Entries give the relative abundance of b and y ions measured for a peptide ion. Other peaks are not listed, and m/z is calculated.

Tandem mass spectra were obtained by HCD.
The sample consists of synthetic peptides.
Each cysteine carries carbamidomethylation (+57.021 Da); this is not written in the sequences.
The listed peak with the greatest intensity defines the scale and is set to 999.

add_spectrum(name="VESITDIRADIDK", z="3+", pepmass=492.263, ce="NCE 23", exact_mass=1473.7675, moz=np.array([147.11, 229.12, 262.14, 316.15, 359.20, 375.22, 415.74, 429.23, 473.25, 493.27, 523.78, 530.28, 550.78, 561.29, 580.32, 623.84, 645.31, 664.84, 688.36, 717.39, 830.47, 945.50, 985.53, 1046.55, 1100.56]), rel=np.array([26, 353, 11, 29, 1, 22, 248, 5, 16, 1, 84, 2, 2, 2, 66, 999, 14, 1, 239, 2, 4, 2, 2, 6, 7]), annotation=["y1", "b2", "y2", "b3", "y6++", "y3", "y7++", "b4", "y8++", "b9++", "y9++", "b5", "b10++", "y5", "y10++", "y11++", "b6", "b12++", "y12++", "y6", "y7", "y8", "b9", "y9", "b10"])

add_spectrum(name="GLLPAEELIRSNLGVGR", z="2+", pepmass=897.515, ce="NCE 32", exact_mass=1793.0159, moz=np.array([171.11, 175.12, 232.14, 284.20, 331.21, 381.25, 388.23, 429.75, 486.29, 501.31, 542.83, 607.35, 615.36, 647.36, 671.88, 702.39, 707.39, 710.37, 755.92, 812.46, 823.46, 858.49, 869.00, 936.54, 1092.64, 1293.72, 1406.80, 1463.82, 1510.83, 1562.89, 1619.91]), rel=np.array([265, 399, 134, 153, 67, 27, 153, 35, 34, 125, 413, 646, 102, 25, 55, 351, 40, 67, 999, 242, 84, 52, 98, 43, 134, 61, 52, 37, 108, 42, 119]), annotation=["b2", "y1", "y2", "b3", "y3", "b4", "y4", "y8++", "y9++", "y5", "y10++", "y11++", "y6", "b12++", "y12++", "y7", "y13++", "b7", "y14++", "y15++", "b8", "y8", "y16++", "b9", "b10", "b12", "b13", "b14", "y14", "b15", "b16"])

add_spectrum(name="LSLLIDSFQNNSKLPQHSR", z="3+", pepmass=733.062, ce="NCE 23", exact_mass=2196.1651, moz=np.array([175.12, 201.12, 314.21, 427.29, 540.38, 590.81, 624.32, 654.84, 655.40, 728.38, 737.41, 771.89, 787.43, 829.41, 885.95, 942.49, 999.03, 1042.55]), rel=np.array([8, 93, 206, 245, 75, 16, 106, 35, 26, 81, 14, 201, 17, 906, 999, 470, 185, 123]), annotation=["y1", "b2", "b3", "b4", "b5", "y10++", "y5", "y11++", "b6", "y12++", "y6", "y13++", "b14++", "y14++", "y15++", "y16++", "y17++", "y18++"])

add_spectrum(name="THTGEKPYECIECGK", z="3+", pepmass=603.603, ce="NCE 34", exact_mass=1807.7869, moz=np.array([147.11, 204.13, 239.11, 340.16, 364.16, 493.21, 526.23, 578.24, 602.26, 606.29, 642.29, 654.32, 735.32, 766.32, 785.85, 895.36, 1058.43, 1155.48]), rel=np.array([216, 255, 999, 146, 437, 201, 82, 140, 71, 95, 119, 48, 120, 247, 310, 192, 99, 422]), annotation=["y1", "y2", "b2", "b3", "y3", "y4", "b5", "y9++", "b10++", "y5", "y10++", "b6", "y12++", "y6", "y13++", "y7", "y8", "y9"])

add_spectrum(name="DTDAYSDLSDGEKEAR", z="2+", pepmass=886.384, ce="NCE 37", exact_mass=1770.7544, moz=np.array([175.12, 217.08, 246.16, 332.11, 403.15, 503.29, 560.27, 566.21, 689.36, 804.38, 891.42, 1004.50, 1119.53, 1206.56, 1369.62]), rel=np.array([454, 347, 458, 999, 362, 255, 51, 71, 940, 176, 600, 555, 381, 818, 317]), annotation=["y1", "b2", "y2", "b3", "b4", "y4", "y10++", "b5", "y6", "y7", "y8", "y9", "y10", "y11", "y12"])

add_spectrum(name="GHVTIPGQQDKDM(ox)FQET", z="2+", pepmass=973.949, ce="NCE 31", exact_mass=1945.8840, moz=np.array([195.09, 294.16, 395.20, 508.29, 914.39, 914.42, 1029.42, 1342.56, 1439.61, 1653.74]), rel=np.array([955, 909, 833, 529, 152, 152, 50, 57, 999, 95]), annotation=["b2", "b3", "b4", "b5", "y7", "b16++", "y8", "y11", "y12", "y14"])

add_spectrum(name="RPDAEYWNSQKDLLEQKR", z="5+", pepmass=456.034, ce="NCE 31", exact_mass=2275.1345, moz=np.array([152.11, 175.12, 185.10, 216.14, 220.62, 254.16, 280.66, 285.14, 303.21, 337.20, 343.87, 366.67, 369.19, 393.75, 415.57, 431.27, 440.23, 451.26, 453.58, 459.22, 515.31, 515.61, 560.32, 569.27, 569.97, 579.34, 622.85, 673.40, 679.87, 732.33, 772.91, 786.48, 854.44, 901.51, 1029.61, 1157.66, 1244.70]), rel=np.array([2, 201, 11, 34, 8, 366, 23, 24, 69, 87, 4, 7, 999, 132, 42, 166, 737, 47, 114, 22, 92, 150, 281, 378, 92, 31, 175, 136, 336, 29, 103, 55, 7, 95, 43, 6, 6]), annotation=["y2++", "y1", "b3++", "y3++", "b4++", "b2", "y4++", "b5++", "y2", "y5++", "y8+++", "b6++", "b3", "y6++", "y10+++", "y3", "b4", "y7++", "y11+++", "b11+++", "y8++", "y12+++", "y4", "b5", "y13+++", "y9++", "y10++", "y5", "y11++", "b6", "y12++", "y6", "y13++", "y7", "y8", "y9", "y10"])

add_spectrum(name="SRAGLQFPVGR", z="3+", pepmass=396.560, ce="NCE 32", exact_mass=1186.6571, moz=np.array([158.09, 175.12, 214.63, 232.14, 243.15, 244.14, 288.17, 315.18, 331.21, 372.20, 428.26, 485.28, 575.33, 613.34, 703.39, 760.41]), rel=np.array([42, 196, 224, 93, 20, 15, 23, 9, 189, 139, 999, 322, 227, 535, 10, 41]), annotation=["b3++", "y1", "y4++", "y2", "b5++", "b2", "y5++", "b3", "y3", "b4", "y4", "b5", "y5", "b6", "y6", "b7"])

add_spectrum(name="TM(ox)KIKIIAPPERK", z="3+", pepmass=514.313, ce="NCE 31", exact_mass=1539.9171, moz=np.array([147.11, 249.09, 265.16, 303.21, 309.69, 313.68, 349.20, 366.23, 377.19, 405.75, 422.77, 432.26, 458.29, 462.29, 490.27, 506.81, 526.33, 529.31, 582.88, 618.36, 626.36, 646.92, 697.40, 720.44, 731.45, 810.48, 844.53, 915.57, 923.57]), rel=np.array([113, 91, 25, 23, 12, 813, 102, 83, 40, 29, 116, 14, 185, 25, 78, 21, 21, 411, 47, 42, 999, 128, 353, 27, 98, 112, 34, 85, 27]), annotation=["y1", "b2", "y4++", "y2", "b5++", "y5++", "y6++", "b6++", "b3", "y7++", "b7++", "y3", "b8++", "y8++", "b4", "b9++", "y9++", "y4", "y10++", "b5", "y5", "y11++", "y6", "y12++", "b6", "y7", "b7", "b8", "y8"])

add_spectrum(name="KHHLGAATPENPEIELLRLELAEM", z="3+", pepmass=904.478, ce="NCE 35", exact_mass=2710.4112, moz=np.array([150.06, 266.16, 279.10, 350.14, 358.20, 403.22, 408.73, 457.25, 463.22, 516.30, 521.78, 573.33, 578.80, 627.32, 644.36, 691.84, 715.40, 748.39, 812.91, 816.45, 861.45, 869.45, 974.53, 1004.04, 1042.54, 1087.62, 1125.11, 1156.59, 1216.66, 1217.17, 1329.74]), rel=np.array([999, 288, 269, 174, 45, 338, 207, 86, 33, 327, 194, 62, 420, 165, 198, 287, 328, 88, 104, 671, 248, 37, 299, 54, 167, 225, 134, 367, 346, 56, 178]), annotation=["y1", "b2", "y2", "y3", "b7++", "b3", "b8++", "b9++", "y4", "b4", "b10++", "b5", "b11++", "b12++", "b6", "b13++", "b7", "b14++", "b15++", "b8", "y7", "b16++", "y8", "b18++", "b10", "y9", "b20++", "b11", "y10", "b22++", "y11"])

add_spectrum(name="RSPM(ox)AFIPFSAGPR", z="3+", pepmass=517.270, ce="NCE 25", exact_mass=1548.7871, moz=np.array([175.12, 244.13, 244.62, 272.17, 280.14, 329.19, 353.67, 366.20, 400.23, 410.21, 422.74, 458.74, 487.26, 488.23, 496.27, 532.27, 559.27, 634.33, 653.83, 706.33, 731.38, 819.42, 844.47, 991.54, 1063.54]), rel=np.array([12, 3, 39, 121, 110, 33, 162, 530, 22, 37, 20, 16, 135, 40, 10, 5, 301, 84, 4, 445, 999, 291, 53, 4, 3]), annotation=["y1", "y5++", "b4++", "y2", "b5++", "y3", "b6++", "y7++", "y4", "b7++", "y8++", "b8++", "y5", "b4", "y9++", "b9++", "b5", "y6", "y12++", "b6", "y7", "b7", "y8", "y9", "b9"])

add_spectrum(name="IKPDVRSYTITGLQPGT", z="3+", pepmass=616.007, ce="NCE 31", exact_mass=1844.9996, moz=np.array([120.07, 177.09, 242.19, 274.14, 402.20, 454.27, 530.79, 572.30, 587.33, 637.86, 666.37, 722.91, 786.94, 863.98, 959.53, 1060.58, 1173.66, 1274.71, 1444.82]), rel=np.array([30, 24, 155, 999, 10, 8, 13, 9, 21, 21, 216, 105, 111, 2, 8, 11, 19, 7, 28]), annotation=["y1", "y2", "b2", "y3", "y4", "b4", "b9++", "y6", "b10++", "b11++", "b12++", "b13++", "b14++", "b16++", "b8", "b9", "b10", "b11", "b13"])

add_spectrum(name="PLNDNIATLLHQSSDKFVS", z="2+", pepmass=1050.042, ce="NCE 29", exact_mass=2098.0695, moz=np.array([211.14, 325.19, 440.21, 480.28, 554.26, 595.31, 667.34, 682.34, 738.38, 769.37, 810.40, 830.44, 839.43, 874.45, 897.43, 944.97, 947.99, 952.51, 997.52, 1001.52, 1034.49, 1065.59, 1147.57, 1202.65, 1260.66, 1330.71, 1361.71, 1432.74, 1545.83, 1659.87, 1774.90]), rel=np.array([117, 137, 285, 152, 220, 28, 325, 55, 153, 93, 99, 67, 74, 469, 126, 173, 821, 56, 999, 44, 337, 92, 214, 91, 100, 88, 163, 282, 60, 62, 35]), annotation=["b2", "b3", "b4", "y4", "b5", "y5", "b6", "y6", "b7", "y7", "b15++", "y15++", "b8", "b16++", "y8", "y17++", "b17++", "b9", "b18++", "y18++", "y9", "b10", "y10", "b11", "y11", "b12", "y12", "y13", "y14", "y15", "y16"])

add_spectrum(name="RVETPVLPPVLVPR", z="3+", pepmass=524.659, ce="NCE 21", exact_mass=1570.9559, moz=np.array([243.64, 272.17, 292.16, 340.73, 341.70, 371.24, 389.25, 398.24, 445.79, 446.77, 484.32, 486.27, 495.29, 544.83, 583.39, 601.37, 680.45, 682.39, 777.50, 795.47, 890.58, 892.53, 1088.65, 1300.80]), rel=np.array([1, 3, 32, 21, 20, 7, 999, 50, 37, 47, 12, 10, 4, 4, 9, 2, 139, 191, 189, 464, 8, 1, 2, 1]), annotation=["b4++", "y2", "b5++", "y6++", "b6++", "y3", "y7++", "b7++", "y8++", "b8++", "y4", "b4", "b9++", "b10++", "y5", "b11++", "y6", "b6", "y7", "b7", "y8", "b8", "b10", "b12"])